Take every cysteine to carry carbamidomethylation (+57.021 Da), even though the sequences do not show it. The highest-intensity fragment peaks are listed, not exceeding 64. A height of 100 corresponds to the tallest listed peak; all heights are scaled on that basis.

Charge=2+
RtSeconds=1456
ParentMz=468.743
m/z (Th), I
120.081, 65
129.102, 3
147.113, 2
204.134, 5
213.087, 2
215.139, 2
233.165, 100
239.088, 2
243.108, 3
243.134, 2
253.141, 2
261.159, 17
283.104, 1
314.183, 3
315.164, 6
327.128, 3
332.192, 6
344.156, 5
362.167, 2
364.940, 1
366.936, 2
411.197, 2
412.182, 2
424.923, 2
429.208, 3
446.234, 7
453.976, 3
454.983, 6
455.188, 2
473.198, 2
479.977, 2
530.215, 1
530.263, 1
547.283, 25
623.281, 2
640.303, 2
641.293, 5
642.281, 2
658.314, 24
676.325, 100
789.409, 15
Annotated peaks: y1 = 147.113; y2 = 204.134; y3 = 332.192; y4 = 446.234; y5 = 547.283; y6 = 676.325; y7 = 789.409; b2 = 261.159; y1-18 = 129.102; y3-18 = 314.183; y3-17 = 315.164; y4-17 = 429.208; y6-18 = 658.314; a2 = 233.165; internal IE-28 = 215.139; internal NQ = 243.108; internal IE = 243.134; internal TNQ = 344.156; internal ETNQ = 473.198; immonium F = 120.081
Potential peptides:
* FIETNQGK: 99%
Formula: C41H65N11O14; Calculated monoisotopic mass: 935.4712 Da; Explained intensity: 89%; Bond coverage: 7 of 7; Species: Homo sapiens

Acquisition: organism=Homo sapiens. Proteolysis was carried out with trypsin. The method of fragmentation was HCD.